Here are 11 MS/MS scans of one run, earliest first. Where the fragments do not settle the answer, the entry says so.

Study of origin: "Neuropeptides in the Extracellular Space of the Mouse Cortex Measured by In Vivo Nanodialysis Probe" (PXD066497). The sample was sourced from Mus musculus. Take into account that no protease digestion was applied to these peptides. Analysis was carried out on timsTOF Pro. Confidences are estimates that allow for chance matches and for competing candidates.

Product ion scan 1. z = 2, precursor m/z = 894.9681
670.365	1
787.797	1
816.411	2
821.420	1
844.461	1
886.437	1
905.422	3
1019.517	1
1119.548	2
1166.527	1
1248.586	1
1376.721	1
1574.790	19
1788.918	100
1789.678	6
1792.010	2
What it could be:
1) TLPTKETIEQEKRSE (prob. 90%)
Precursor error: -2.7 ppm | Source protein: Thymosin beta-10 (Tmsb10, Q6ZWY8)
Peak identities: b6 (670.365) | b14^2 (821.420) | y14^2 (844.461) | prec-NH3^2 (886.437) | y7 (905.422) | y9 (1119.548) | y10 (1248.586) | y11 (1376.721) | y13 (1574.790) | prec (1788.918)

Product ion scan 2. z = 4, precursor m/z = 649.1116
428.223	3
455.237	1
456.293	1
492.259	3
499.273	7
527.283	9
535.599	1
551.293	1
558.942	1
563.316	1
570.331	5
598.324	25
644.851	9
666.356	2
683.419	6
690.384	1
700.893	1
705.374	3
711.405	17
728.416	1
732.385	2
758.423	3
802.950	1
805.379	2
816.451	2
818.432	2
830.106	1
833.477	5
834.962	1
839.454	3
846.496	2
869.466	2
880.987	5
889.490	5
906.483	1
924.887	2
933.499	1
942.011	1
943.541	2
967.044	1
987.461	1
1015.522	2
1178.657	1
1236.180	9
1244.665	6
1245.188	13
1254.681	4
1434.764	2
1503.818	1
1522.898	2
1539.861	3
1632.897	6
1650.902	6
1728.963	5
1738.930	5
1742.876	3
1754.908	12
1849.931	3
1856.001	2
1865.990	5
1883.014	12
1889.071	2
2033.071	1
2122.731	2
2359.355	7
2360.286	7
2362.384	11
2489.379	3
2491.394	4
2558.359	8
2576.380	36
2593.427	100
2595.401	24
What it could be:
1) ERAAVAIQSQFRKFQKKKAGSQS (prob. 90%)
Precursor error: -2.9 ppm
Peak identities: b4 (428.223) | b9-NH3^2 (455.237) | b5 (527.283) | a6 (570.331) | b6 (598.324) | prec-NH3^4 (644.851) | a7 (683.419) | y7 (705.374) | b7 (711.405) | b20^3 (758.423) | y8-NH3 (816.451) | y8 (833.477) | b8 (839.454) | y15-NH3^2 (869.466) | b15^2 (880.987) | y16-NH3^2 (933.499) | y16^2 (942.011) | y9-H2O (943.541) | b22-NH3^2 (1236.180) | b22^2 (1244.665) | y13 (1539.861) | b14 (1632.897) | y14-NH3 (1650.902) | y16-NH3 (1865.990) | y16 (1883.014) | b16 (1889.071) | b21 (2360.286) | prec (2593.427)

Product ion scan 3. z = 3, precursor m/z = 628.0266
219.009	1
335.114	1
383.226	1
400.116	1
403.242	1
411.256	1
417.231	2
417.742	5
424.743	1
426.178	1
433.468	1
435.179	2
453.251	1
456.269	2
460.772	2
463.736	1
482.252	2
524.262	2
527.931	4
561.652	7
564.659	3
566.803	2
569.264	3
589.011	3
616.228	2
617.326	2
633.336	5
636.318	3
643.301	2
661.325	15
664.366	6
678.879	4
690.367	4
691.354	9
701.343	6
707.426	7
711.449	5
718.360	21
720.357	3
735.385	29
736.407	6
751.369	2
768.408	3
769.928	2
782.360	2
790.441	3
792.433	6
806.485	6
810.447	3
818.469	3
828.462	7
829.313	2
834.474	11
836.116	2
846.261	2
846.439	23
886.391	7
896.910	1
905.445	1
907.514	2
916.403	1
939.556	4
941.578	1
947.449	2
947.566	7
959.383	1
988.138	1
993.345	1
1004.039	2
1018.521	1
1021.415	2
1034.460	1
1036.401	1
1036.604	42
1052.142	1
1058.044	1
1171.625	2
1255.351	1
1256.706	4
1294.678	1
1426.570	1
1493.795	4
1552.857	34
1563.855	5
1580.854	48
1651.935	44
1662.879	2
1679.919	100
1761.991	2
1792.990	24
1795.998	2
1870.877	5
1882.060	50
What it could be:
1) RVFNGSGKPIDRGPVVLA (prob. 99%)
Precursor error: -0.3 ppm | Source protein: V-type proton ATPase subunit B, brain isoform (Atp6v1b2, P62814)
Peak identities: b3 (403.242) | b9-NH3^2 (463.736) | b6 (661.325) | b12^2 (664.366) | a7 (690.367) | b7-NH3 (701.343) | y7 (711.449) | b7 (718.360) | b8 (846.439) | y9 (939.556) | y10 (1036.604) | b11 (1171.625) | a15 (1552.857) | b15-NH3 (1563.855) | b15 (1580.854) | a16 (1651.935) | b16-NH3 (1662.879) | b16 (1679.919) | b17 (1792.990) | prec (1882.060)

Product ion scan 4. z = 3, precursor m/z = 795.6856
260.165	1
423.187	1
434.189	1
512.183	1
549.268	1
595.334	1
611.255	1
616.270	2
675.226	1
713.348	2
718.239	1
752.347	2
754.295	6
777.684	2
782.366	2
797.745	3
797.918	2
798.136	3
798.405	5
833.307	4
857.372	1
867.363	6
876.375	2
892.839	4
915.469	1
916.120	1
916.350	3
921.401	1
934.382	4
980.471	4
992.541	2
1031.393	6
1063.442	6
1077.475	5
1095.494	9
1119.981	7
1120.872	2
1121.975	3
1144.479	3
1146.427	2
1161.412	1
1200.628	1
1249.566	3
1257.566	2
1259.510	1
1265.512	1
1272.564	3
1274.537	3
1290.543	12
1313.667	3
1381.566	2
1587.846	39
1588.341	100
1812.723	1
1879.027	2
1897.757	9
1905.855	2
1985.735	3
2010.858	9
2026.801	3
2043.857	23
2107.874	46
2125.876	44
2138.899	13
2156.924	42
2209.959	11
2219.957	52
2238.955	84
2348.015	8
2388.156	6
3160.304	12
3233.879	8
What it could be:
1) EVISDEHGIDPTGTYHGDSDLQ (prob. 90%)
Precursor error: -2.3 ppm
Peak identities: y2 (260.165) | int TGTY (423.187) | b8^2 (434.189) | y7-NH3 (754.295) | b8 (867.363) | b16^2 (876.375) | y17^2 (921.401) | y8 (934.382) | b9 (980.471) | b20^2 (1063.442) | b10-H2O (1077.475) | b10 (1095.494) | b21^2 (1119.981) | y12-H2O (1272.564) | y12 (1290.543) | b18-H2O (1905.855) | b19 (2010.858) | y19-NH3 (2026.801) | y19 (2043.857) | b20-H2O (2107.874) | b20 (2125.876) | y20-H2O (2138.899) | y20 (2156.924) | b21 (2238.955)

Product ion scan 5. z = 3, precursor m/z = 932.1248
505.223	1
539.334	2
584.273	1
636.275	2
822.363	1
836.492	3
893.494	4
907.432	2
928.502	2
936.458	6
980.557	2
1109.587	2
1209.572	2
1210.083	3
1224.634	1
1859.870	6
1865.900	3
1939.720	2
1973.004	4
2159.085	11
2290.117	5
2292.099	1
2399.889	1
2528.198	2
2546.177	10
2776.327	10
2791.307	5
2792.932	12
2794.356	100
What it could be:
1) TFQQMWISKQEYDESGPSIVHRK (prob. 90%)
Precursor error: -0.7 ppm
Peak identities: y4 (539.334) | b5 (636.275) | b6 (822.363) | y7 (836.492) | y9 (980.557) | y10 (1109.587) | y20^2 (1209.572) | y20^2 13C (1210.083) | y11 (1224.634) | y17 (1973.004) | y18 (2159.085) | y19 (2290.117) | y21-H2O (2528.198) | prec (2794.356)

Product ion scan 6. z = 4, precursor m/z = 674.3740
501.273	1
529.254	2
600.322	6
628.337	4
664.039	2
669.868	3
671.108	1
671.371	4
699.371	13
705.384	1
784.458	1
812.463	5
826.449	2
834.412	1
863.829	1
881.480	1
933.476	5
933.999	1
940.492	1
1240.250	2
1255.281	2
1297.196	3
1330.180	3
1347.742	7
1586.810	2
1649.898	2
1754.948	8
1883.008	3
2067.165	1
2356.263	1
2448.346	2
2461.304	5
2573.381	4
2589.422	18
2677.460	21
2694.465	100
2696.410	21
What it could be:
1) TERAAVAIQSQFRKFQKKKAGSQS (prob. 90%)
Precursor error: -2.1 ppm
Peak identities: b6 (628.337) | b17^3 (664.039) | prec-H2O^4 (669.868) | b7 (699.371) | y7 (705.384) | a8 (784.458) | b8 (812.463) | b23^3 (863.829) | y23^2 (1297.196) | prec^2 (1347.742) | y14-H2O (1649.898) | y15 (1754.948) | y16 (1883.008) | y18 (2067.165) | b23 (2589.422) | prec (2694.465)

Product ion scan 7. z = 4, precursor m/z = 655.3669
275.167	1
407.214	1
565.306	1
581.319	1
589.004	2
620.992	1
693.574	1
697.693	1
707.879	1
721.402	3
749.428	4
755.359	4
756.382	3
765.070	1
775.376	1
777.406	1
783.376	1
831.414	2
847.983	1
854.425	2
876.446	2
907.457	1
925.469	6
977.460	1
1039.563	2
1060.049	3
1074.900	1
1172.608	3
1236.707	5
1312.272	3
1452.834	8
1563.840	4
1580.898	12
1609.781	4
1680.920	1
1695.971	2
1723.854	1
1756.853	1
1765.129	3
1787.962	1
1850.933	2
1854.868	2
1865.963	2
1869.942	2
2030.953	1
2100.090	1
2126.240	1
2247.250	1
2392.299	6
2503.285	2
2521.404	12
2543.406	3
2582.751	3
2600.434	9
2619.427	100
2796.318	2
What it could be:
1) PETERAAVAIQSQFRKFQKKKAG (prob. 90%)
Precursor error: -2.6 ppm
Peak identities: y3 (275.167) | y15^3 (589.004) | b7 (755.359) | b14-NH3^2 (756.382) | b8 (854.425) | b9-H2O (907.457) | b9 (925.469) | b21^2 (1236.707) | y12 (1452.834) | y13-NH3 (1563.840) | y13 (1580.898) | y21 (2392.299) | y22 (2521.404) | b22 (2543.406)

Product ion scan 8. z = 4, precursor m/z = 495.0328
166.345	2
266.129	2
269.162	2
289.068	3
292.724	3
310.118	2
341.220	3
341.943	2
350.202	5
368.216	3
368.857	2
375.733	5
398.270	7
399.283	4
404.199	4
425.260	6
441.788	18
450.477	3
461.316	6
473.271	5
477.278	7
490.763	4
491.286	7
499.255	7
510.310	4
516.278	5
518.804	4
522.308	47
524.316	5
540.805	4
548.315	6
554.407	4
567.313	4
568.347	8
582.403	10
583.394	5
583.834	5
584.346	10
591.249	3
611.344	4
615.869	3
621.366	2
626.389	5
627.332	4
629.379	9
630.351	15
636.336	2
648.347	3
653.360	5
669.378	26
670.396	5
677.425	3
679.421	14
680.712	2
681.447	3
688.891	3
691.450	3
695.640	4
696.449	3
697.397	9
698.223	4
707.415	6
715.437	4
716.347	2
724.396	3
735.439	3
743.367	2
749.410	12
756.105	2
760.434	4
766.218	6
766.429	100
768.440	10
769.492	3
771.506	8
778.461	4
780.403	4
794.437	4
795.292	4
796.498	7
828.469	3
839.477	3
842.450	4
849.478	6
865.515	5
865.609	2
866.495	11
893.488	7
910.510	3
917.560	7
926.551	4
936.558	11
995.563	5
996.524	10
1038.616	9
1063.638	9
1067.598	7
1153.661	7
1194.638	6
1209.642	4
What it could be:
1) ADLRKLAVNMVPFPRLH (prob. 99%)
Precursor error: -6.1 ppm
Peak identities: y2 (269.162) | b7-H2O^2 (375.733) | y3 (425.260) | b9^2 (491.286) | y4 (522.308) | b5-NH3 (567.313) | b5 (584.346) | y5 (669.378) | b6-H2O (679.421) | y12-NH3^2 (688.891) | y12^2 (697.397) | y6-NH3 (749.410) | y6 (766.429) | y14^2 (839.477) | y7 (865.515) | y8 (996.524) | b11-NH3 (1194.638) | y10 (1209.642)

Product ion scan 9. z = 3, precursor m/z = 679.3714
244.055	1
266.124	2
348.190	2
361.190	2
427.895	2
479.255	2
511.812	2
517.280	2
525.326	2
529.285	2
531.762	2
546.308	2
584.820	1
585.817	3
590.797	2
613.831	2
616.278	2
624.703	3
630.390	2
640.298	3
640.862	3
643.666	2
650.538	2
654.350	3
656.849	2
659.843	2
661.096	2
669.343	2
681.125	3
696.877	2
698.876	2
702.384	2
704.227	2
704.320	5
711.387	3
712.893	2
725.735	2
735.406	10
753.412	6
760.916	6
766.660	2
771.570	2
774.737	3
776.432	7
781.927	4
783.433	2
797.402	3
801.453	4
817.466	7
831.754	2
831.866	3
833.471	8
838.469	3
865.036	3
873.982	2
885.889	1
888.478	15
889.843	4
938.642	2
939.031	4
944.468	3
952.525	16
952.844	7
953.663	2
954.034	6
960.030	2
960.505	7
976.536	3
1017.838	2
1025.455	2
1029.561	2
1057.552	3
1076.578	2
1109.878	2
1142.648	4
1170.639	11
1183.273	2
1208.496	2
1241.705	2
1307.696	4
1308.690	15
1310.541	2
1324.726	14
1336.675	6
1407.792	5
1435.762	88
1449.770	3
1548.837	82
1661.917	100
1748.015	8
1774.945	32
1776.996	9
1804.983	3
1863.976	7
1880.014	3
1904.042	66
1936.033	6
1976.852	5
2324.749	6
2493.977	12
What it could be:
1) VGFWRPGSGIIHQIILEN (prob. 99%)
Precursor error: -3.9 ppm | Source protein: Aconitate hydratase, mitochondrial (Aco2, Q99KI0)
Peak identities: int HQ (266.124) | b10^2 (529.285) | b11^2 (585.817) | b12^2 (654.350) | b9 (944.468) | b17^2 (952.525) | y17-NH3^2 (960.505) | a10 (1029.561) | b10 (1057.552) | a11 (1142.648) | b11 (1170.639) | b12 (1307.696) | b13 (1435.762) | b14 (1548.837) | b15 (1661.917) | y16 (1880.014) | b17 (1904.042)

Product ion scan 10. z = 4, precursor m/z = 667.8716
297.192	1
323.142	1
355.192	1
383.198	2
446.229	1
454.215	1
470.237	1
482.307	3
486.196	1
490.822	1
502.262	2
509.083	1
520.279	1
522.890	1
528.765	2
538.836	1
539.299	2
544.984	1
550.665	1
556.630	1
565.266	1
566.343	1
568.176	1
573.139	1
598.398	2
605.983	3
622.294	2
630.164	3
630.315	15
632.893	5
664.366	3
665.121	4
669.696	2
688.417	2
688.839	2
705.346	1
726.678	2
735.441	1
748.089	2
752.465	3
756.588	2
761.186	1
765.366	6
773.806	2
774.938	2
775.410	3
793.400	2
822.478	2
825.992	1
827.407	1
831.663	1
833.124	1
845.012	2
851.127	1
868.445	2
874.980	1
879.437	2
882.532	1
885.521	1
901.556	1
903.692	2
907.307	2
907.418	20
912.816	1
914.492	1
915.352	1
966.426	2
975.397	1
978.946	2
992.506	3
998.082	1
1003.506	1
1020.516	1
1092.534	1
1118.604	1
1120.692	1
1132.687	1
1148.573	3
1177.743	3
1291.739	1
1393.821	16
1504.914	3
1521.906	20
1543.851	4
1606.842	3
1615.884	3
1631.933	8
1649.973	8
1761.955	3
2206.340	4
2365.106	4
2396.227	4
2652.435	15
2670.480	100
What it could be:
1) GRTLSDYNIQKESTLHLVLRLRG-[-0.9840] (prob. 60%)
Peak identities: b8^2 (454.215) | b6 (630.315) | y12-NH3^2 (688.417) | y13-NH3^2 (752.465) | b8 (907.418) | a9 (992.506) | b9 (1020.516) | b10 (1148.573)

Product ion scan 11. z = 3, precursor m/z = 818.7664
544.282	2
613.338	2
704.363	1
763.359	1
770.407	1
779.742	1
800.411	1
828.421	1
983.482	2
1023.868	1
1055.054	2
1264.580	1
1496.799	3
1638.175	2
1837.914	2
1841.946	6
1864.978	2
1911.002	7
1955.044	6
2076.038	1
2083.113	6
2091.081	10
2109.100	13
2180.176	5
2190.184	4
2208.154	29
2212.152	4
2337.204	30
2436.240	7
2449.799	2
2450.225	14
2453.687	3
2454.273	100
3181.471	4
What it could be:
1) [+42.0106]-SIEKIWAREILDSRGNPTVEV (prob. 90%)
Precursor error: -5.7 ppm | Source protein: Gamma-enolase (Eno2, P17183)
Peak identities: y15^2 (828.421) | b18^2 (1055.054) | b12 (1496.799) | y16 (1841.946) | b16 (1911.002) | y17 (1955.044) | y18 (2083.113) | b18-H2O (2091.081) | b18 (2109.100) | a19 (2180.176) | b19-H2O (2190.184) | b19 (2208.154) | y19 (2212.152) | b20 (2337.204) | prec (2454.273)